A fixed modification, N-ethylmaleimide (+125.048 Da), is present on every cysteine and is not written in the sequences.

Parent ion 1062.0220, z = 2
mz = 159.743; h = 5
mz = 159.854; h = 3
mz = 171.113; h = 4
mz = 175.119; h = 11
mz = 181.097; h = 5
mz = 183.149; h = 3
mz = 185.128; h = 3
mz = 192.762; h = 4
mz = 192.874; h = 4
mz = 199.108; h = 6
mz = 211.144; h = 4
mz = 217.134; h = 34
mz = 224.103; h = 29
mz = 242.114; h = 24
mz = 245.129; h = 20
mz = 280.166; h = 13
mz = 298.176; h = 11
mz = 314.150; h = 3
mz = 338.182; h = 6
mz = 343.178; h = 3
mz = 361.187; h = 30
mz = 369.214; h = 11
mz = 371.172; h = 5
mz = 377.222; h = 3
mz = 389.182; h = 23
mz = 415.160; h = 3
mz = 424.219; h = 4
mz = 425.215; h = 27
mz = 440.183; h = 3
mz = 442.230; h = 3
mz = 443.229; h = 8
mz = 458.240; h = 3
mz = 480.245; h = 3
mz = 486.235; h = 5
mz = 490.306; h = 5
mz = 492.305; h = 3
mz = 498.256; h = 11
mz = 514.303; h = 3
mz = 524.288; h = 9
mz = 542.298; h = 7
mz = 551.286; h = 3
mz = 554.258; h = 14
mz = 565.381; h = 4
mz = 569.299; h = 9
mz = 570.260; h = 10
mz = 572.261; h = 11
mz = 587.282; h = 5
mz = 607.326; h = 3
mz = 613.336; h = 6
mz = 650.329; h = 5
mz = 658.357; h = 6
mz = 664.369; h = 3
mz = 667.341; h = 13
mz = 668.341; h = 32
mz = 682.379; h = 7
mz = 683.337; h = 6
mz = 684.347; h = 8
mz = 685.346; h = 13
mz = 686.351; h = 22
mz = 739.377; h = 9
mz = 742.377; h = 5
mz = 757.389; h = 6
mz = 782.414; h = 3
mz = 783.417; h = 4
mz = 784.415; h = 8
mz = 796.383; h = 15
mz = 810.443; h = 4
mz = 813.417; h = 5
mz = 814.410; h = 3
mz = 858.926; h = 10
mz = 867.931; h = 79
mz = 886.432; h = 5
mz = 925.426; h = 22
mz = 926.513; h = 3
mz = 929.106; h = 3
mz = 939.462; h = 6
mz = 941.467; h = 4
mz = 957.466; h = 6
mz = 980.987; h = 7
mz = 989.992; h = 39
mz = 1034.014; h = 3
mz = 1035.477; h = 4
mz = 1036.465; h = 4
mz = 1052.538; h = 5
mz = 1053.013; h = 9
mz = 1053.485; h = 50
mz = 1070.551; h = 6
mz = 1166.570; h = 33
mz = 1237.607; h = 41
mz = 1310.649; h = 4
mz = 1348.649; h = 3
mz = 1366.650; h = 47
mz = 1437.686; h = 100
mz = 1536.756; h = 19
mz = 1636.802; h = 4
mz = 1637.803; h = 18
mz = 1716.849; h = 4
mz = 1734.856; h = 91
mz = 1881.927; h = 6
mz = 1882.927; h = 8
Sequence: GSPFPTVAEAIQEELESYR (secure)
Chemical formula: C94H143N23O33 | Monoisotopic mass: 2122.0219 Da | Precursor mass error: +3.6 ppm | Bonds covered: 17 of 18 | Protein match: Protein sly1 homolog (Slh, Q24179) | Position in protein: 315-333 | Taxon: Drosophila melanogaster | Order not fixed by the main ion series: G1-S2
Peak assignments:
- internal VA, 171.113
- y1, 175.119
- internal PT-H2O, 181.097
- internal AI, 185.128
- internal PT, 199.108
- internal PF-CO, 217.134
- b3-H2O, 224.103
- b3, 242.114
- internal PF, 245.129
- internal PTV-H2O, 280.166
- internal PTV, 298.176
- y2, 338.182
- a4, 361.187
- internal PTVA, 369.214
- b4-H2O, 371.172
- b4, 389.182
- y3, 425.215
- internal EAIQ, 442.230
- internal PFPT, 443.229
- a5, 458.240
- b5, 486.235
- internal PTVAE, 498.256
- internal PFPTV, 542.298
- y4, 554.258
- b6, 587.282
- internal PFPTVA, 613.336
- a7, 658.357
- y5, 667.341
- b7-H2O, 668.341
- b7, 686.351
- b8-H2O, 739.377
- b8, 757.389
- y6, 796.383
- y15-H2O++, 858.926
- y15++, 867.931
- b9, 886.432
- y7, 925.426
- b10-H2O, 939.462
- y16++, 941.467
- b10, 957.466
- y17-H2O++, 980.987
- y17++, 989.992
- y8-H2O, 1035.477
- y8-NH3, 1036.465
- b11-H2O, 1052.538
- p-H2O++, 1053.013
- y8, 1053.485
- b11, 1070.551
- y9, 1166.570
- y10, 1237.607
- y11-H2O, 1348.649
- y11, 1366.650
- y12, 1437.686
- y13, 1536.756
- y14, 1637.803
- y15-H2O, 1716.849
- y15, 1734.856
- y16, 1881.927
- y16 13C, 1882.927

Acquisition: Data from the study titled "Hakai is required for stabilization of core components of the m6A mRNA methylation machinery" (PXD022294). Sample from Drosophila melanogaster. The sample: strain: S2R+; material: cells; silac mix: Hakai knockdown (heavy) vs lacZ control knockdown (light), forward. Enzymatic digestion was performed using trypsin. Spectra from Q Exactive Plus, fragmentation method HCD.